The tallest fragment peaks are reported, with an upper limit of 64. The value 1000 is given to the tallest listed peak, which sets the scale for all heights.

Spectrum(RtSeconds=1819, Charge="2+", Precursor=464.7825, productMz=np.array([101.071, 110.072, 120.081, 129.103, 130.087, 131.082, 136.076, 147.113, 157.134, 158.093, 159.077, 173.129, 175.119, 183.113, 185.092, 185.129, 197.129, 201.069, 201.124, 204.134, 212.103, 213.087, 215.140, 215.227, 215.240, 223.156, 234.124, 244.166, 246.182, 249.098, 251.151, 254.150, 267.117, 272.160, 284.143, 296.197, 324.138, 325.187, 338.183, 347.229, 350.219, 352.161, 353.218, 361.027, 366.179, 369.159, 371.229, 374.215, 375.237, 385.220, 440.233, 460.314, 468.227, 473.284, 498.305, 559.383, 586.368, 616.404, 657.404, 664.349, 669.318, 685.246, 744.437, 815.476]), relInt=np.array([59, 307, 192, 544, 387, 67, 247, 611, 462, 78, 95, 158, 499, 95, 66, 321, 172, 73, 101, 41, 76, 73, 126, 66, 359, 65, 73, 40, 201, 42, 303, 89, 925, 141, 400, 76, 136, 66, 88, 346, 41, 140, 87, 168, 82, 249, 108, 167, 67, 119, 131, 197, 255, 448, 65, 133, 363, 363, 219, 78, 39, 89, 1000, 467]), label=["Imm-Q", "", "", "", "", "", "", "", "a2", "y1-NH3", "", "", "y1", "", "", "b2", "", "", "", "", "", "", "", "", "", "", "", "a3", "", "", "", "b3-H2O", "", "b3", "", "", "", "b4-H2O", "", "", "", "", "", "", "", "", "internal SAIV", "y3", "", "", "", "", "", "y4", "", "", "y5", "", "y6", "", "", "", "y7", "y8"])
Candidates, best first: {"IASAIVQAR": "99%"}
Modified residues: none | Formula: C40H73N13O12 | Precursor mass error: +0.3 ppm | Intensity explained: 34% | Protein match: 12S rRNA N(4)-cytidine methyltransferase METTL15 (METTL15, A6NJ78) | Protein positions: 235-243 | Organism: Homo sapiens

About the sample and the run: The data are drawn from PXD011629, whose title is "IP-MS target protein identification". The sample: material: SDS-PAGE gel band of immunoprecipitate; treatment: immunoprecipitation with monoclonal antibody; extract: antibody pull-down, in-gel digest. Proteolysis: trypsin. The spectra were recorded with HCD fragmentation.